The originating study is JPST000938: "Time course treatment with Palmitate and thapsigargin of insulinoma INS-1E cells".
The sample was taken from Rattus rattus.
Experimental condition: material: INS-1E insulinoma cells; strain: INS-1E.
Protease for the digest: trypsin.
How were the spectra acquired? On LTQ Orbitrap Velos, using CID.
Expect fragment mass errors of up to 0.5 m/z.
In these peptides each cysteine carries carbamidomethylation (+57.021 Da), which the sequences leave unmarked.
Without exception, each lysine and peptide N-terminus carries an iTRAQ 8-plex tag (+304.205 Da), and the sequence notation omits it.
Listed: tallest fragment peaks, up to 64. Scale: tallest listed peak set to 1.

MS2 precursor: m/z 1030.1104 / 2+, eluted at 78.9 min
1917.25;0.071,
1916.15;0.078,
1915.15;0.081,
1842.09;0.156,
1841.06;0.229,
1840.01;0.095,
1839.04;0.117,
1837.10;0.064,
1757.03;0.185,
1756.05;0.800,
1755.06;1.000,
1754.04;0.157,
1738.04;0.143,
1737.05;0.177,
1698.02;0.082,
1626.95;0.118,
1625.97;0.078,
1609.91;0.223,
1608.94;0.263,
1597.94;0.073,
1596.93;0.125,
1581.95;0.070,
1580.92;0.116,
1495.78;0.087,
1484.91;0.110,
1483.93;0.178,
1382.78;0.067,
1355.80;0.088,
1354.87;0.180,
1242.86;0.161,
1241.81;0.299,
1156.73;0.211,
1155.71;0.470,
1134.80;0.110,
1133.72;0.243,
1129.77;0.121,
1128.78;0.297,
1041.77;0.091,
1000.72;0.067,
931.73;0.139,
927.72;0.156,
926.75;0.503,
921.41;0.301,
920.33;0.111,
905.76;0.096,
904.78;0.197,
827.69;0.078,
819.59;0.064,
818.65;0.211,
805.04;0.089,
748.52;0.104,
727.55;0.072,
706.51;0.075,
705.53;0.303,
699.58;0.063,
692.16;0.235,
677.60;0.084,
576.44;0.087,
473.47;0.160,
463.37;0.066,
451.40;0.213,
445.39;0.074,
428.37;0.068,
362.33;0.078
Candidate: GTIEILSDVQLIK + a sodium ion in place of a proton (+21.982 Da) (site open)
P(correct): 90%
Protein match: Large ribosomal subunit protein uL10 (Rplp0, P19945)
Peaks accounted for: b1 at 362.33, b2-H2O at 445.39, y1 at 451.40, b2 at 463.37, b3 at 576.44, y3 at 677.60, b4 at 705.53, b4 isotope at 706.51, b5 at 818.65, b5 isotope at 819.59, y5 at 904.78, y5 isotope at 905.76, b6 at 931.73, b7-H2O at 1000.72, y6 at 1041.77, y7 at 1128.78, y7 isotope at 1129.77, b8 at 1155.71, b8 isotope at 1156.73, y8 at 1241.81, y8 isotope at 1242.86, y9 at 1354.87, y9 isotope at 1355.80, b10 at 1382.78, y10 at 1483.93, y10 isotope at 1484.91, b11 at 1495.78, y11 at 1596.93, y11 isotope at 1597.94, b12 at 1608.94, b12 isotope at 1609.91, y12 at 1698.02